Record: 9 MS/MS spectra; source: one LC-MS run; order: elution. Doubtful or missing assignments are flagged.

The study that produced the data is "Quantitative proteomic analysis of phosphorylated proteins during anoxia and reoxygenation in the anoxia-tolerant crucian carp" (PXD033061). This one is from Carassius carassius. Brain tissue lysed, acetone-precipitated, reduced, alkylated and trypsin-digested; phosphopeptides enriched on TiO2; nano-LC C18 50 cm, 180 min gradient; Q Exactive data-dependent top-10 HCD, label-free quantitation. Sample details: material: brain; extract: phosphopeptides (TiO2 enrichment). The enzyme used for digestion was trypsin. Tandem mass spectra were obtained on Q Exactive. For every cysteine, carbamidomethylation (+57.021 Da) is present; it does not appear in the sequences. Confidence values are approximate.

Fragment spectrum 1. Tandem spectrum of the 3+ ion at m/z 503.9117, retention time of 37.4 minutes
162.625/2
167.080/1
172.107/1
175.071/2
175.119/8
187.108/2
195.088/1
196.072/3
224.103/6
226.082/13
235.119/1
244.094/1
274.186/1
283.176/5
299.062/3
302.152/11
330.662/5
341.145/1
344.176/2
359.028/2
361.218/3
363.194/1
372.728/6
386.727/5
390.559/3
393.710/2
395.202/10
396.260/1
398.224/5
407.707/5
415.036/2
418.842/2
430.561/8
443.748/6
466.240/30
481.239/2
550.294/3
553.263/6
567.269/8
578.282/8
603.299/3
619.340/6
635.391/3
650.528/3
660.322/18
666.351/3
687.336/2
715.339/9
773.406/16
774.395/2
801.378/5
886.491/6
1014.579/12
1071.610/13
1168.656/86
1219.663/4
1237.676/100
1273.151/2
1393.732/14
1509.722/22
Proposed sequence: SSS[Phospho]PGKLLGHAYGR (near certain)
Elemental formula: C62H101N20O22P
Fragment annotation: y1 = 175.12 | y3 = 395.20 | y4 = 466.24 | y5 = 603.30 | y5²⁺ = 302.15 | y6 = 660.32 | y6²⁺ = 330.66 | y7 = 773.41 | y8 = 886.49 | y8²⁺ = 443.75 | y9 = 1014.58 | y10 = 1071.61 | y11 = 1168.66 | b2 = 175.07 | y12-H3PO4 = 1237.68 | y12-H3PO4²⁺ = 619.34 | b3-H3PO4 = 244.09 | b4-H3PO4 = 341.15 | prec = 1509.72 | internal GH = 195.09 | internal PGK = 283.18 | internal PGKL = 396.26

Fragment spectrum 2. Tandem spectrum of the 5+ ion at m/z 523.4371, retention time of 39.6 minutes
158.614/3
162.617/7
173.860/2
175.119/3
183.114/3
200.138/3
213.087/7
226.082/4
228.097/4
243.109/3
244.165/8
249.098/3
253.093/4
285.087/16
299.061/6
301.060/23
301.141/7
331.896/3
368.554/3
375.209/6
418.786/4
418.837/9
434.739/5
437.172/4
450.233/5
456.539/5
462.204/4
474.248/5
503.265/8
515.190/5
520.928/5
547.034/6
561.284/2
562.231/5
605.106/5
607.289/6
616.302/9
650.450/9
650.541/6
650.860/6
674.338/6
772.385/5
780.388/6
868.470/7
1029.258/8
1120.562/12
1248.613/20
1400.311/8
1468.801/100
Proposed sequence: NQYGSSHS[Phospho]LPDVQDHHIKDMPK (long shot); or NQY[Phospho]GSSHSLPDVQDHHIKDMPK (long shot); or NQYGSS[Phospho]HSLPDVQDHHIKDMPK (long shot); or NQYGS[Phospho]SHSLPDVQDHHIKDMPK (long shot)
The doubt is over which residue is modified.
Fragment annotation for the first candidate: y2 = 244.17 | y3 = 375.21 | y7 = 868.47 | y7²⁺ = 434.74 | y8²⁺ = 503.27 | y9 = 1120.56 | y10 = 1248.61 | y11²⁺ = 674.34 | y13²⁺ = 780.39 | b2 = 243.11 | y10-NH3²⁺ = 616.30 | b2-NH3 = 226.08

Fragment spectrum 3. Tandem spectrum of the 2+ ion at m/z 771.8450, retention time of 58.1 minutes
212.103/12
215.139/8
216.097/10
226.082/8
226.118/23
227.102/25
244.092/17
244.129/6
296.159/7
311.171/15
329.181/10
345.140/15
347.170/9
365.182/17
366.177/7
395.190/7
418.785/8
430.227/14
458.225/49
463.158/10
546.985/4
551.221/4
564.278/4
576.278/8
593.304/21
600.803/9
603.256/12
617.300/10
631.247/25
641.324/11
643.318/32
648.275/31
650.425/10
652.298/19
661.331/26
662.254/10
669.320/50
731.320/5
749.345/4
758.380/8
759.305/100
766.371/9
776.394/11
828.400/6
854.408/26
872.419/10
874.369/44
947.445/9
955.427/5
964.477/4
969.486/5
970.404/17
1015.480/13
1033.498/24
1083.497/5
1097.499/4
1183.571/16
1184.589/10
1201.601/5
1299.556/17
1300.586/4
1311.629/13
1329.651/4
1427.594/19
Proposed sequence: ITNEPNPPTS[Phospho]PAQP (very likely); or ITNEPNPPT[Phospho]SPAQP (long shot)
The doubt is over which residue is modified.
Elemental formula: C63H100N17O26P | Protein match: Uncharacterized protein LOC113099813 (LOC113099813, A0A6P6PHH5) | Position in protein: 328-341
Fragment annotation for the first candidate: y2 = 244.13 | y8 = 874.37 | b2 = 215.14 | b3 = 329.18 | b4 = 458.23 | b6 = 669.32 | b7 = 766.37 | b9 = 964.48 | b12 = 1299.56 | y2-H2O = 226.12 | y2-NH3 = 227.10 | y4-NH3 = 395.19 | y6-H2O = 662.25 | y7-H2O = 759.31 | y8-H3PO4 = 776.39 | y9-H2O = 970.40 | b3-H2O = 311.17 | b6-NH3 = 652.30 | b7-NH3 = 749.35 | b9-NH3 = 947.45 | b10-H3PO4 = 1033.50 | b13-H3PO4 = 1329.65 | a4 = 430.23 | a6 = 641.32 | internal PN = 212.10 | internal TN = 216.10 | internal NE-H2O = 226.08 | internal NE = 244.09 | internal PPT = 296.16 | internal TNE = 345.14 | internal PPTS[Phospho] = 463.16 | internal PPTS[Phospho]PA = 631.25

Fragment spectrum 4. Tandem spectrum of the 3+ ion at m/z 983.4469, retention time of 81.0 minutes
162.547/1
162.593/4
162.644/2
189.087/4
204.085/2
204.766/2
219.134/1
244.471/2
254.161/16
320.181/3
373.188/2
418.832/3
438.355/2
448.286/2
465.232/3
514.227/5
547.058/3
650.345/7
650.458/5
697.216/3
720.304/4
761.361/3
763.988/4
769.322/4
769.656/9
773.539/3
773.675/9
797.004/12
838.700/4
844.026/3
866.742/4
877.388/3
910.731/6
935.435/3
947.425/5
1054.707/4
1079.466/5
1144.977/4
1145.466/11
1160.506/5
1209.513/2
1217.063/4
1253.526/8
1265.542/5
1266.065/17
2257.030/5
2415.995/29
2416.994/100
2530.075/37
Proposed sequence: RPS[Phospho]TEAHPAPEPPHSEGDGQMQLVTSL (toss-up); or RPST[Phospho]EAHPAPEPPHSEGDGQMQLVTSL (long shot)
The doubt is over which residue is modified.
Protein match: Adhesion G protein-coupled receptor L1 isoform X1 (adgrl1a, A0A6P6KFL4) | Position in protein: 1498-1524
Fragment annotation for the first candidate: y2 = 219.13 | y3 = 320.18 | b2 = 254.16 | b9²⁺ = 514.23 | b11 = 1253.53 | b21²⁺ = 1144.98 | b22 = 2416.99 | b23 = 2530.08 | b23²⁺ = 1265.54 | b7-H3PO4 = 761.36 | b9-H3PO4²⁺ = 465.23 | internal TS = 189.09 | internal MQL = 373.19

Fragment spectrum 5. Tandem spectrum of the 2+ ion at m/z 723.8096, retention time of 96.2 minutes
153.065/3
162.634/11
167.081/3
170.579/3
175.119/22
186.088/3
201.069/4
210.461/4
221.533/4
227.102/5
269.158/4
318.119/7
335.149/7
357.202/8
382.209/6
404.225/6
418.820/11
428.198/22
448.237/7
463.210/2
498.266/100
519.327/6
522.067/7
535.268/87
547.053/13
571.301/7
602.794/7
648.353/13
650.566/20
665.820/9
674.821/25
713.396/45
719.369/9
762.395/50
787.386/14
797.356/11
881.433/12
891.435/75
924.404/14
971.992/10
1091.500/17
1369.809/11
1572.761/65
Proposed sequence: GSLS[Phospho]MENISLCR (near certain)
Elemental formula: C54H96N17O23PS2
Fragment annotation: y1 = 175.12 | y2 = 335.15 | y3 = 448.24 | y4 = 535.27 | y5 = 648.35 | y6 = 762.40 | y7 = 891.44 | y2-NH3 = 318.12 | y9-H3PO4 = 1091.50 | y10-H3PO4²⁺ = 602.79 | prec-H3PO4²⁺ = 674.82

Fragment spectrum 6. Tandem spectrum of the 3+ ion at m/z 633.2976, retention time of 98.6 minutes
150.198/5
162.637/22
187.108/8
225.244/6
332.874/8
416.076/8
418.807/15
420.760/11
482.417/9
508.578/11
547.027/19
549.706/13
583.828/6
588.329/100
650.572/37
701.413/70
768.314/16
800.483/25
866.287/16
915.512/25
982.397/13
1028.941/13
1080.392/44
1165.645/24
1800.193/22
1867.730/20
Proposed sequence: EGS[Phospho]KGESEVDVIAEQLK (toss-up); or EGSKGES[Phospho]EVDVIAEQLK (long shot)
The doubt is over which residue is modified.
Protein match: DmX-like protein 2 isoform X1 (LOC113061865, A0A6P6LRJ6) | Position in protein: 1990-2006
Fragment annotation for the first candidate: y5 = 588.33 | y6 = 701.41 | y7 = 800.48 | y8 = 915.51 | b10²⁺ = 549.71 | b8-H2O = 866.29 | b10-H2O = 1080.39

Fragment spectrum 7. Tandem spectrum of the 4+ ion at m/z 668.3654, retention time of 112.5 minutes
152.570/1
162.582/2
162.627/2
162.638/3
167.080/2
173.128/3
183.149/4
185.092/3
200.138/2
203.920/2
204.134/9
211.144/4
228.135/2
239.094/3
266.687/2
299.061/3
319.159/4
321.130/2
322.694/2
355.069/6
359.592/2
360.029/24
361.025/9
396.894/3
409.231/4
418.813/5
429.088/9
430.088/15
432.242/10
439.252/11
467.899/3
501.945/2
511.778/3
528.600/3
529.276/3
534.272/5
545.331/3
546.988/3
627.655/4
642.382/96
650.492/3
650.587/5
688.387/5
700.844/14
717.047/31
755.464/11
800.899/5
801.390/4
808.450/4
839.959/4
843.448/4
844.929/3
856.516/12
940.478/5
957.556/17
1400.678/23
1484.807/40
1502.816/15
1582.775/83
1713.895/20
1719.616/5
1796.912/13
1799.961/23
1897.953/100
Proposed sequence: VRRPERPNS[Phospho]LDLSITTLPLLDGK (very likely)
Elemental formula: C113H197N34O38P | Protein match: receptor protein serine/threonine kinase (LOC113093312, A0A6P6P2G4) | Position in protein: 908-930
Fragment annotation: y2 = 204.13 | y3 = 319.16 | y4 = 432.24 | y5 = 545.33 | y6 = 642.38 | y7 = 755.46 | y8 = 856.52 | y9 = 957.56 | b11 = 1400.68 | b11²⁺ = 700.84 | b13²⁺ = 800.90 | b13³⁺ = 534.27 | b14 = 1713.90 | b13-H3PO4 = 1502.82 | b13-H2O = 1582.78 | b14-H3PO4²⁺ = 808.45 | b15-H2O = 1796.91 | b16-H2O = 1897.95 | internal LP-CO = 183.15 | internal LP = 211.14 | internal PLLD = 439.25

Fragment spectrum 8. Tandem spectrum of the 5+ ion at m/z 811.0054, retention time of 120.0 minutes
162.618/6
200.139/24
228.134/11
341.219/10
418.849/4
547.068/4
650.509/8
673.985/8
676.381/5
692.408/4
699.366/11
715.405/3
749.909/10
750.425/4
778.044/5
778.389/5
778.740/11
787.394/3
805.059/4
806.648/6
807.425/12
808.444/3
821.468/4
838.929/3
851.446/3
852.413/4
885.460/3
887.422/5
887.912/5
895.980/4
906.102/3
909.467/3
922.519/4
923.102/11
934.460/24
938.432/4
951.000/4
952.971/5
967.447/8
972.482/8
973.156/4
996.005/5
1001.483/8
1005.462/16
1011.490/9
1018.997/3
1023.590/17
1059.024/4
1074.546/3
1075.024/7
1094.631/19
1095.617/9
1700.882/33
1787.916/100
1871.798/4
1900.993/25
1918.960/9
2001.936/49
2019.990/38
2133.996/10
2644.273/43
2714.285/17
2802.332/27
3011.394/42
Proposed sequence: QKDVKPKPTSIDDS[Phospho]TALDMLSSDFSAVAPVKPSAPEAK (long shot); or QKDVKPKPTS[Phospho]IDDSTALDMLSSDFSAVAPVKPSAPEAK (long shot); or QKDVKPKPTSIDDST[Phospho]ALDMLSSDFSAVAPVKPSAPEAK (long shot); or QKDVKPKPT[Phospho]SIDDSTALDMLSSDFSAVAPVKPSAPEAK (long shot)
The doubt is over which residue is modified.
Fragment annotation for the first candidate: y7 = 699.37 | y10 = 1023.59 | y11 = 1094.63 | y14²⁺ = 676.38 | y15²⁺ = 749.91 | y16²⁺ = 807.43 | y17 = 1700.88 | y18 = 1787.92 | y19 = 1900.99 | y19²⁺ = 951.00 | y26 = 2714.29 | b17²⁺ = 952.97 | b18 = 2019.99 | b18³⁺ = 673.99 | y2-H2O = 200.14 | y18-H2O²⁺ = 885.46 | b15-NH3²⁺ = 852.41 | b16-H2O²⁺ = 887.42 | b16-NH3²⁺ = 887.91 | b18-H2O = 2001.94 | b18-H2O²⁺ = 1001.48 | b19-NH3 = 2134.00 | b28-NH3 = 3011.39

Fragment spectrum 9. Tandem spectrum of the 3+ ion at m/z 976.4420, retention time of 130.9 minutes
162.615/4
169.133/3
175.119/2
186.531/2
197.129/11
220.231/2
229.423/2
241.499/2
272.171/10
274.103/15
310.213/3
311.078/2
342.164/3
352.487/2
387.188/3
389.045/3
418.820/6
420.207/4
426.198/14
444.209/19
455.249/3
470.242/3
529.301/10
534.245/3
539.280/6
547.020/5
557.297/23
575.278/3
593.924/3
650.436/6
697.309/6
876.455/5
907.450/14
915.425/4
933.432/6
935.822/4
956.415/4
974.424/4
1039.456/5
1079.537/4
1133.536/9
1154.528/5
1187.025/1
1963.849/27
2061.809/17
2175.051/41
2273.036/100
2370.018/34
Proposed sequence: TGDLGIPVIPEDRS[Phospho]PS[Phospho]PEPIYNSEGK (very likely)
Elemental formula: C121H193N31O49P2 | Protein match: Branchpoint-bridging protein (sf1, A0A6P6KJ38) | Position in protein: 139-164
Fragment annotation: y4 = 420.21 | y5 = 534.25 | y6 = 697.31 | y8 = 907.45 | y10 = 1133.54 | y17 = 2061.81 | b3 = 274.10 | b4 = 387.19 | b5 = 444.21 | b6 = 557.30 | y17-H3PO4 = 1963.85 | y20-H3PO4 = 2273.04 | b5-H2O = 426.20 | b6-H2O = 539.28 | internal PV-CO = 169.13 | internal PV = 197.13 | internal IPV = 310.21 | internal PIYNS = 575.28